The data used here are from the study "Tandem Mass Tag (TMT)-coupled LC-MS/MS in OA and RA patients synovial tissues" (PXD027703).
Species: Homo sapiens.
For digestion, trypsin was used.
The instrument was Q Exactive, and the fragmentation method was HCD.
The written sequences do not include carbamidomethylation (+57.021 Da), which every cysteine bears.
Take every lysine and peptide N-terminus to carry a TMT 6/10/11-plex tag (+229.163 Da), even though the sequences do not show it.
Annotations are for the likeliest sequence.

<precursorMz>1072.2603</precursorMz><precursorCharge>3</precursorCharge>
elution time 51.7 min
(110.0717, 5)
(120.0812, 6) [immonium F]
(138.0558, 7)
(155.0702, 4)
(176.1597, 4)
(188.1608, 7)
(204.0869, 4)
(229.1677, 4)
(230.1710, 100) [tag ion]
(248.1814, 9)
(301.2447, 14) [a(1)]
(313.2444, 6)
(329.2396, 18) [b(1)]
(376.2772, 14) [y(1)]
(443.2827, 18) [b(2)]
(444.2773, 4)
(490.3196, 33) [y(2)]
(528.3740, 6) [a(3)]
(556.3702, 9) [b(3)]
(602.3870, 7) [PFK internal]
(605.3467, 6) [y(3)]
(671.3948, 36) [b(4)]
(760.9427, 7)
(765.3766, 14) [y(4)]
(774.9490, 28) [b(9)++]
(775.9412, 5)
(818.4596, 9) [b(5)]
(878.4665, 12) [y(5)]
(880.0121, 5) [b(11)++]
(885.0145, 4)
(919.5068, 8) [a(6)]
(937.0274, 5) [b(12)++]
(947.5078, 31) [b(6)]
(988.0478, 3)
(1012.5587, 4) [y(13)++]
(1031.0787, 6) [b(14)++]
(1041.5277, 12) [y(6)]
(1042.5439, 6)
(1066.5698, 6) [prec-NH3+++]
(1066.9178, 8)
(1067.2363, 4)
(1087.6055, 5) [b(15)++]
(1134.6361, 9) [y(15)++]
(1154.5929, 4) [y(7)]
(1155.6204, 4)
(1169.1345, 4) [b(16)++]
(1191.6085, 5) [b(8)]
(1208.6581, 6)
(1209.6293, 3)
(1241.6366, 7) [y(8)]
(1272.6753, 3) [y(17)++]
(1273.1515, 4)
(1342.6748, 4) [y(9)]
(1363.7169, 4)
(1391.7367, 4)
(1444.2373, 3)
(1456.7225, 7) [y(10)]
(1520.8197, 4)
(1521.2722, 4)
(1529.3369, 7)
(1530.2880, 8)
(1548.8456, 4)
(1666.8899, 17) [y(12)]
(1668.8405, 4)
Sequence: VNIDFEPFKPINTSLYLCDNK [99%]
PTMs: only the fixed ones | Error: +7.4 ppm | Explained intensity: 76% | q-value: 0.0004 | From protein: Eukaryotic peptide chain release factor subunit 1 (ETF1, P62495) | Position in protein: 110-130 | Neutral mass: 3213.759 Da | Residues whose order the peaks leave open: P7-F8, P10-I11